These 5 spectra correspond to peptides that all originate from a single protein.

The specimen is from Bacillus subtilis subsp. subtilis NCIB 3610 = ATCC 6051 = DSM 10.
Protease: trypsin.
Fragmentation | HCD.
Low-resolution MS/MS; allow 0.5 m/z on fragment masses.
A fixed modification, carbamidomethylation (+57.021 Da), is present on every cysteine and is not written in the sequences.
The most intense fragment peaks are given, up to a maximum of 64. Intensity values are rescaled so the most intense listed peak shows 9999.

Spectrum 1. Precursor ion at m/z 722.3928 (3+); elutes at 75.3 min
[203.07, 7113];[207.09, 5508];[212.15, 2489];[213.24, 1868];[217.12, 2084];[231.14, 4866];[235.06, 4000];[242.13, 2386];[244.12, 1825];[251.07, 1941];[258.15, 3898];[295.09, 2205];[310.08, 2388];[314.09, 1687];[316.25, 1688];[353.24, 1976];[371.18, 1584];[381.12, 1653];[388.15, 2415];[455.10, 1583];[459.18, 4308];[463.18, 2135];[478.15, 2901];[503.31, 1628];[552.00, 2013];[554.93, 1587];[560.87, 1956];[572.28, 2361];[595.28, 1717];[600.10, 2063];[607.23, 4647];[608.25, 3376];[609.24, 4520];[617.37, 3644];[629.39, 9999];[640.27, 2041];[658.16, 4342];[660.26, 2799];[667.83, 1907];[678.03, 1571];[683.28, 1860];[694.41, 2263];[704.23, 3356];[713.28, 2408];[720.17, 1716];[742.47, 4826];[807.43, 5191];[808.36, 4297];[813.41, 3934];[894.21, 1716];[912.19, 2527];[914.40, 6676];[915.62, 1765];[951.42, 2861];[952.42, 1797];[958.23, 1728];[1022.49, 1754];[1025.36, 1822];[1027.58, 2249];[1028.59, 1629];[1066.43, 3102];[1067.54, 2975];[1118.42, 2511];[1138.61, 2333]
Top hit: AYSTEMNDILLTALGLALQK
Confidence: confident
Assigned peaks: a2 (207.09) | b2 (235.06) | y3-NH3 (371.18) | y3 (388.15) | y4 (459.18) | b5 (552.00) | b10-H2O(2+) (560.87) | y5 (572.28) | b11-H2O(2+) (617.37) | y6 (629.39) | b12-H2O(2+) (667.83) | b6 (683.28) | y7 (742.47) | y15(2+) (807.43) | y8 (813.41) | b8-H2O (894.21) | b8 (912.19) | y9 (914.40) | b9 (1025.36) | y10 (1027.58) | y10 13C (1028.59) | b10 (1138.61)

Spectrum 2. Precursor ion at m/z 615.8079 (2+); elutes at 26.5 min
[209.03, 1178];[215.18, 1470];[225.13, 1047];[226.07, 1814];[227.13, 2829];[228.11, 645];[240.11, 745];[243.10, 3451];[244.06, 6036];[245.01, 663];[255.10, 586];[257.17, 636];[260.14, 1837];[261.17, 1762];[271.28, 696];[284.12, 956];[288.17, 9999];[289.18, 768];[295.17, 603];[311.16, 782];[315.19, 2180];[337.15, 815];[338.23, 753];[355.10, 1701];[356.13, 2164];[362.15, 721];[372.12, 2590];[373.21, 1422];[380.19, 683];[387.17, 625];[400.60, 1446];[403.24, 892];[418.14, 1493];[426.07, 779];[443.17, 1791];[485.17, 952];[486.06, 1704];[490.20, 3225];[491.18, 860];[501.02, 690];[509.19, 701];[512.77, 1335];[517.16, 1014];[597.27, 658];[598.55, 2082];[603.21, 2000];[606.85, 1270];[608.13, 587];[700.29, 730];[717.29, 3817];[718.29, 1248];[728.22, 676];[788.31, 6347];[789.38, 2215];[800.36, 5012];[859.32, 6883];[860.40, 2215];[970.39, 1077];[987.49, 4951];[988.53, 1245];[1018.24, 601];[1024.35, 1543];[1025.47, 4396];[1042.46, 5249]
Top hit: DQQAANISDIR
Confidence: confident
Assigned peaks: b2-H2O (226.07) | b2-NH3 (227.13) | b2 (244.06) | y2-NH3 (271.28) | y2 (288.17) | b3-NH3 (355.10) | b3 (372.12) | y3 (403.24) | b4-NH3 (426.07) | b4 (443.17) | y4 (490.20) | y4 13C (491.18) | y5 (603.21) | precursor-H2O(2+) (606.85) | y6-NH3 (700.29) | y6 (717.29) | y6 13C (718.29) | y7 (788.31) | y7 13C (789.38) | y8 (859.32) | y8 13C (860.40) | y9 (987.49) | y9 13C (988.53)

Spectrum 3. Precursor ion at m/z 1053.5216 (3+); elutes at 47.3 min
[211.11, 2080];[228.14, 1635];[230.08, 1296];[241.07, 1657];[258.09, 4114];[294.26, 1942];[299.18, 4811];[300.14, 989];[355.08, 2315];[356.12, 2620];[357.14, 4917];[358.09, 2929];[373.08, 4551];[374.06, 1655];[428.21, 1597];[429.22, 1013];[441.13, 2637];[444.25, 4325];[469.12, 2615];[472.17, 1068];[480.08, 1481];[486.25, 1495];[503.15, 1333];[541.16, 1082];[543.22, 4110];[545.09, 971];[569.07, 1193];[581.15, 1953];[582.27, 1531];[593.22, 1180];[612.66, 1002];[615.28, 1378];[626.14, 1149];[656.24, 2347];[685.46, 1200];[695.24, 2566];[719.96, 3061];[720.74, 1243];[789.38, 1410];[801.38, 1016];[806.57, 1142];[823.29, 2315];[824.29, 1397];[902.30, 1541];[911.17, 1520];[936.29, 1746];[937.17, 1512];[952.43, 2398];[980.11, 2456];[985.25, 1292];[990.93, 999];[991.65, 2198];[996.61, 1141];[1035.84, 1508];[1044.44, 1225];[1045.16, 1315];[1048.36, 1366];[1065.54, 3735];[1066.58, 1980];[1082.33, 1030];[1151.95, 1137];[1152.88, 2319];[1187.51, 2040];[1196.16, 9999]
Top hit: AVQEDILSSEQHGYYPLYEIQNHSPLK
Confidence: confident
Assigned peaks: b3 (299.18) | y3 (357.14) | b4 (428.21) | y4 (444.25) | b5 (543.22) | y5 (581.15) | b6 (656.24) | y6 (695.24) | y12(2+) (719.96) | y13(2+) (801.38) | y7 (823.29) | y7 13C (824.29) | y8 (936.29) | y16(2+) (980.11) | y17(2+) or a10 (1044.44) | y9 (1065.54) | y9 13C (1066.58) | y19(2+) (1151.95)

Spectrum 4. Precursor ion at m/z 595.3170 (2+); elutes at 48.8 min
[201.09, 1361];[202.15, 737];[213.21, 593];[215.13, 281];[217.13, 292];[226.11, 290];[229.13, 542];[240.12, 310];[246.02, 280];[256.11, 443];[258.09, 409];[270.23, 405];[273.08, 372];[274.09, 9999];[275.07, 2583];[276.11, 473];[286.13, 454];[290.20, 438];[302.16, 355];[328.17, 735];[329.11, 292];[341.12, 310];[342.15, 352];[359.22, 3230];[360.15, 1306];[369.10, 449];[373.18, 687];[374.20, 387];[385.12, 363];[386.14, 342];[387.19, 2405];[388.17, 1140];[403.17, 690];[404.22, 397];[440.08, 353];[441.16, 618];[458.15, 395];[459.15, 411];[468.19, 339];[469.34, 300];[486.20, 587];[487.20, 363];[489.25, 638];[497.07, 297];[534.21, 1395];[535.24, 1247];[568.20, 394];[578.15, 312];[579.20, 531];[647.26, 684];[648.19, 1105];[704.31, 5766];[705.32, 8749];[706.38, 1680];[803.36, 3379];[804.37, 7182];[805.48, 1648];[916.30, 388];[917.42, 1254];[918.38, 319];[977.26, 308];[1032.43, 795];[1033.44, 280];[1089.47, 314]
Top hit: TGDIVGLMLDR
Confidence: confident
Assigned peaks: a3 (246.02) | b3-H2O (256.11) | y2-NH3 (273.08) | b3 (274.09) | y2 (290.20) | a4 (359.22) | b4-H2O (369.10) | y3-H2O (385.12) | b4 (387.19) | y3 (403.17) | a5 (458.15) | b5-H2O (468.19) | b5 (486.20) | y4 (534.21) | y5 (647.26) | y6 (704.31) | y7 (803.36)

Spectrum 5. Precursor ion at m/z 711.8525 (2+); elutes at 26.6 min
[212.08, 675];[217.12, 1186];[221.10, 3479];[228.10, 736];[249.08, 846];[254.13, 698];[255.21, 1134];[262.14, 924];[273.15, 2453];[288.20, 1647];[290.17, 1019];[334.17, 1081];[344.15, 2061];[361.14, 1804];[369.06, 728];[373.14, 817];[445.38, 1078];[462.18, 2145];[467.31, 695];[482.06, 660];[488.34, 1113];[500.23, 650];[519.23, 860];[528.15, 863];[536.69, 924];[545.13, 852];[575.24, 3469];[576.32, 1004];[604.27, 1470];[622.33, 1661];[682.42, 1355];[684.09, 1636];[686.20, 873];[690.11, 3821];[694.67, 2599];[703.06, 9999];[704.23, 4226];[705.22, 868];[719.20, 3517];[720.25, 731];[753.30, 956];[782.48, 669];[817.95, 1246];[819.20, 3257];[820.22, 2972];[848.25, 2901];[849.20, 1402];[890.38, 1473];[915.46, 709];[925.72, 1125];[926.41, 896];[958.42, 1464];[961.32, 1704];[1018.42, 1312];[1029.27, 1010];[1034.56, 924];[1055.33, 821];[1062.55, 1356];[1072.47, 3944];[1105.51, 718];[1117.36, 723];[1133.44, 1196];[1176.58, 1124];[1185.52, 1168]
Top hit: GYLNRDELTADR
Confidence: confident
Assigned peaks: b2 (221.10) | y2-NH3 (273.15) | y2 (290.17) | b3 (334.17) | y3 (361.14) | y4 (462.18) | y8(2+) (488.34) | y9(2+) (545.13) | y5 (575.24) | b5 (604.27) | y6-H2O (686.20) | precursor-H2O(2+) (703.06) | b6 (719.20) | b6 13C (720.25) | y7 (819.20) | b7 (848.25) | b7 13C (849.20) | y8-NH3 (958.42) | b8 (961.32) | b9 (1062.55) | y9-NH3 (1072.47) | a10 (1105.51) | b10 (1133.44) | y10-NH3 (1185.52)

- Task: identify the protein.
  Plipastatin synthase subunit B (ppsB, P39846).